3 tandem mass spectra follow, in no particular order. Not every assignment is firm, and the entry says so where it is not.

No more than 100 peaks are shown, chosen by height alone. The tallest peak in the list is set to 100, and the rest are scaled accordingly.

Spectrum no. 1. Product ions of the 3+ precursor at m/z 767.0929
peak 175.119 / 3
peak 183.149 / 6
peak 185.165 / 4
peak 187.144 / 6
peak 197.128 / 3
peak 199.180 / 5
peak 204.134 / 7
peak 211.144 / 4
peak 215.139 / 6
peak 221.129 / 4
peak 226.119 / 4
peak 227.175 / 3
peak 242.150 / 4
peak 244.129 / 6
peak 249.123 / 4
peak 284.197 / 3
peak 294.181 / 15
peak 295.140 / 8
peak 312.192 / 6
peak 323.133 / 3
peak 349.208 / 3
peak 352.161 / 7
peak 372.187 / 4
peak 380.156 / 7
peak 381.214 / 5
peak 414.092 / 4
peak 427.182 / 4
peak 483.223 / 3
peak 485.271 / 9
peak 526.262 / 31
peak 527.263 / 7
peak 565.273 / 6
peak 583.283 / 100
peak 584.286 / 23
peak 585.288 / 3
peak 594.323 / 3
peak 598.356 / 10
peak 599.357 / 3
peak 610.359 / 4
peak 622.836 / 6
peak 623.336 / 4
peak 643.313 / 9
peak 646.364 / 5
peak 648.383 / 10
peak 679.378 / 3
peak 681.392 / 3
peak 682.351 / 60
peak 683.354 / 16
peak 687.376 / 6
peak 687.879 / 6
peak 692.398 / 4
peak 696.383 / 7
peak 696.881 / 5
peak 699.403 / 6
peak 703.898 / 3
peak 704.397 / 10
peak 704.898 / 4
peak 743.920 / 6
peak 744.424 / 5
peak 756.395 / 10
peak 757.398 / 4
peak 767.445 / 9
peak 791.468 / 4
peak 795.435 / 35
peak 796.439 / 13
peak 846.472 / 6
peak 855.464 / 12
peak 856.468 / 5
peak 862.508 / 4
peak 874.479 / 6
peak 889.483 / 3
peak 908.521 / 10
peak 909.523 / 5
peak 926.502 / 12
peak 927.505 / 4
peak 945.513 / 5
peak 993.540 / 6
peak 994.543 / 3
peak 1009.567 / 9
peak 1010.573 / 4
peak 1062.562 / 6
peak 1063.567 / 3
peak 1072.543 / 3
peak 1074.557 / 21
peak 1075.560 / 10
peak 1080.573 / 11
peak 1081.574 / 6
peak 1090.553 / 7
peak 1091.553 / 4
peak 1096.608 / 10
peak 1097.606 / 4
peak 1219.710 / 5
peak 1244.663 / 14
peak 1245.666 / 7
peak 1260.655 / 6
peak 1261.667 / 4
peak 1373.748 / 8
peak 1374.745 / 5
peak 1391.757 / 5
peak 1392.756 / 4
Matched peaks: 204.134 y2, 526.262 y6, 583.283 y7, 682.351 y8, 795.435 y9, 908.521 y10, 1009.567 y11, 1219.710 y13, 610.359 y13(2+), 244.129 b2, 372.187 b3, 485.271 b4, 598.356 b5, 699.403 b6, 846.472 b7, 993.540 b8, 1080.573 b9, 1391.757 b12, 696.383 b12(2+), 226.119 b2-H2O, 681.392 b6-H2O, 1062.562 b9-H2O, 1373.748 b12-H2O, 687.376 b12-H2O(2+), 743.920 b13-H2O(2+), 183.149 internal-PL-CO, 187.144 internal-IT-CO, 197.128 internal-IT-H2O, 199.180 internal-II-CO, 211.144 internal-PL, 215.139 internal-IT, 221.129 internal-TF-CO, 227.175 internal-II, 242.150 internal-QI, 249.123 internal-TF, 294.181 internal-PLT-H2O, 312.192 internal-PLT, 323.133 internal-PN[Ammonia-loss]GA, 380.156 internal-PN[Ammonia-loss]GAG, 483.223 internal-TFFS, 527.263 y6 M+1, 584.286 y7 M+1, 585.288 y7 M+2, 599.357 b5 M+1, 683.354 y8 M+1, 687.879 b12-H2O(2+) M+1, 696.881 b12(2+) M+1, 744.424 b13-H2O(2+) M+1, 796.439 y9 M+1, 909.523 y10 M+1, 994.543 b8 M+1, 1010.573 y11 M+1, 1063.567 b9-H2O M+1, 1081.574 b9 M+1, 1374.745 b12-H2O M+1, 1392.756 b12 M+1
Top candidate: DKQIITFFSPLTILVGPN[Ammonia-loss]GAGK (prob. 0.70)
Precursor neutral mass: 2298.257 Da

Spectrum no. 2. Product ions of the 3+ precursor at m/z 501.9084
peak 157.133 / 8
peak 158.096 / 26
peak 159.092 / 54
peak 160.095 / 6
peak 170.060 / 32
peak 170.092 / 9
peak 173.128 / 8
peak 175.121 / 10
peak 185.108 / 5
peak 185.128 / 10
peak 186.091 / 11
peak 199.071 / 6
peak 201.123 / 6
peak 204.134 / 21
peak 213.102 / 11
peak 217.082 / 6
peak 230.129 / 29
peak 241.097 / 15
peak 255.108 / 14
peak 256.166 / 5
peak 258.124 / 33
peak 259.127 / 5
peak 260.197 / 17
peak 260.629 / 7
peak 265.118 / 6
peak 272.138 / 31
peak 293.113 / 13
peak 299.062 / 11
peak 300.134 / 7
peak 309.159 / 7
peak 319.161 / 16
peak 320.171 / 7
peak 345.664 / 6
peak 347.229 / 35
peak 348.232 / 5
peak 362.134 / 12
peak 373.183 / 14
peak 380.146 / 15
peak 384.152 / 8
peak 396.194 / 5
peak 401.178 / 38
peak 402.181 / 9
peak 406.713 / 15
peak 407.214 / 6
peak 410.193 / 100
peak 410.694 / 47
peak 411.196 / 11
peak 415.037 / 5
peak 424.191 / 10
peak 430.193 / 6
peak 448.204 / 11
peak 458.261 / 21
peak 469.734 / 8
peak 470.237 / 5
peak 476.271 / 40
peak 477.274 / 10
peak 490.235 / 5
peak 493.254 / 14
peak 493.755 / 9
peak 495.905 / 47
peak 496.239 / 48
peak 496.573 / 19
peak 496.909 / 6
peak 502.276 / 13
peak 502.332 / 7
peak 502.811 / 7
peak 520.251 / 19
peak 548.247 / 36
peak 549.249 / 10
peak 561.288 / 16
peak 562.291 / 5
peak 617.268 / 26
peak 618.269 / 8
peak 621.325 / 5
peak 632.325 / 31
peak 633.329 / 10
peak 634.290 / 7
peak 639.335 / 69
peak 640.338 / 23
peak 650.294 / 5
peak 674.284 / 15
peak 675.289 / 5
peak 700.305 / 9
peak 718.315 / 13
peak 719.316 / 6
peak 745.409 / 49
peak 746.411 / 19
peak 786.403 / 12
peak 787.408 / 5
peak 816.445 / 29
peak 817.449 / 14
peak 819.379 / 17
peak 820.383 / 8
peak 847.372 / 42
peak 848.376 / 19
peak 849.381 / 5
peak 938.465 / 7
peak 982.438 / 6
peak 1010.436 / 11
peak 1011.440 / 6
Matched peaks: 260.197 y2, 347.229 y3, 476.271 y4, 639.335 y5, 320.171 y5(2+), 786.403 y6, 272.138 b2, 401.178 b3, 548.247 b4, 617.268 b5, 718.315 b6, 458.261 y4-H2O, 230.129 y4-NH3(2+), 621.325 y5-H2O, 938.465 y8-H2O, 469.734 y8-H2O(2+), 255.108 b2-NH3, 384.152 b3-NH3, 300.134 b5-H2O(2+), 700.305 b6-H2O, 847.372 b7-H2O, 424.191 b7-H2O(2+), 1010.436 b8-H2O, 373.183 a3, 520.251 a4, 495.905 p-H2O(3+), 173.128 internal-SL-CO, 199.071 internal-ES-H2O, 201.123 internal-SL, 217.082 internal-ES, 265.118 internal-YE-CO, 293.113 internal-YE, 362.134 internal-YES-H2O, 380.146 internal-YES, 348.232 y3 M+1, 402.181 b3 M+1, 470.237 y8-H2O(2+) M+1, 477.274 y4 M+1, 496.239 p-H2O(3+) M+1, 496.573 p-H2O(3+) M+2, 496.909 p-H2O(3+) M+3, 549.249 b4 M+1, 618.269 b5 M+1, 640.338 y5 M+1, 719.316 b6 M+1, 787.408 y6 M+1, 848.376 b7-H2O M+1, 849.381 b7-H2O M+2, 1011.440 b8-H2O M+1
Top candidate: DREFS[Dehydrated]TFYESLK (prob. 0.65) or DREFST[Dehydrated]FYESLK (prob. 0.25)
The peaks do not settle the modification site.
Precursor neutral mass: 1502.703 Da

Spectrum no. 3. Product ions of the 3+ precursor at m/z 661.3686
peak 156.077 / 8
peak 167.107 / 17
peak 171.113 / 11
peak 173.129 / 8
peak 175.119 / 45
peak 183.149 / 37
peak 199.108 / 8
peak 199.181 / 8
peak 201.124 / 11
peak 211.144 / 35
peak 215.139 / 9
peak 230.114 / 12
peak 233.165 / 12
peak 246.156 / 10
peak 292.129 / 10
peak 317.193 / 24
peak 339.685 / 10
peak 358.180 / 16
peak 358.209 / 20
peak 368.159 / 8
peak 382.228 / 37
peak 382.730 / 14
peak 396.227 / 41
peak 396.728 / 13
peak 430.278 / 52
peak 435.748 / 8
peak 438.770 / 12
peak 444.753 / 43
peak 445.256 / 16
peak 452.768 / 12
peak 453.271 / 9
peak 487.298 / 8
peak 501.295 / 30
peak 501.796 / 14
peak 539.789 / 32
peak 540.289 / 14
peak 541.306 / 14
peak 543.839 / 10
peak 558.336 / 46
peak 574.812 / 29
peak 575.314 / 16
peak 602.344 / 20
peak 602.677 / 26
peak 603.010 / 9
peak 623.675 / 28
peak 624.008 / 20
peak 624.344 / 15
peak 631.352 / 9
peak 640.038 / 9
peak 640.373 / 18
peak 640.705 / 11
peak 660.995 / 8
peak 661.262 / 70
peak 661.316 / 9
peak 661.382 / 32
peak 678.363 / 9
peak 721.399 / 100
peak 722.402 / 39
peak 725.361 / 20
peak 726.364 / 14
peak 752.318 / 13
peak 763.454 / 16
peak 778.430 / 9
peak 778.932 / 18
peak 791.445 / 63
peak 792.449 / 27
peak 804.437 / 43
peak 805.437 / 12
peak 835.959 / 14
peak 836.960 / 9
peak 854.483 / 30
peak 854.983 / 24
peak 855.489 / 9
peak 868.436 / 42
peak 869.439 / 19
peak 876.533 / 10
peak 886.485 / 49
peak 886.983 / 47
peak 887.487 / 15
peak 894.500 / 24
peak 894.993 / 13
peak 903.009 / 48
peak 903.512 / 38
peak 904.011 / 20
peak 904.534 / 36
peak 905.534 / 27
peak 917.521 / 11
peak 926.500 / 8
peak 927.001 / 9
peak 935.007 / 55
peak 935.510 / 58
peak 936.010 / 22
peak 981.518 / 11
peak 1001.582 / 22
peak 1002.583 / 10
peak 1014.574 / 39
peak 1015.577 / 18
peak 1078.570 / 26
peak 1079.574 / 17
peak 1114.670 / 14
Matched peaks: 175.119 y1, 246.156 y2, 317.193 y3, 430.278 y4, 558.336 y5, 721.399 y6, 835.959 y13(2+), 886.485 y14(2+), 935.007 y15(2+), 623.675 y15(3+), 211.144 b2, 631.352 b10(2+), 541.306 y5-NH3, 926.500 y15-NH3(2+), 183.149 a2, 624.008 y15(3+) M+1, 624.344 y15(3+) M+2, 722.402 y6 M+1, 886.983 y14(2+) M+1, 887.487 y14(2+) M+2, 927.001 y15-NH3(2+) M+1, 935.510 y15(2+) M+1, 936.010 y15(2+) M+2
Top candidate: IPTYK[Carbamidomethyl]FLPLMYQLAAR (prob. 0.40) or IPTYKFLPLM[Carbamidomethyl]YQLAAR (prob. 0.30)
The peaks do not settle the modification site.
Precursor neutral mass: 1981.084 Da

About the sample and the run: Material from Homo sapiens was analysed. The sample: material: purified recombinant MRN complex with ATM and DNA; strain: Expi293F (expression host); treatment: BS3 crosslinking with 80 bp dsDNA, ATP and ATM; extract: in-gel trypsin digest. Digestion was done with trypsin. Mass spectrometer: Orbitrap Exploris 480. Fragment peaks have been charge-reduced to 1+ wherever their charge could be determined.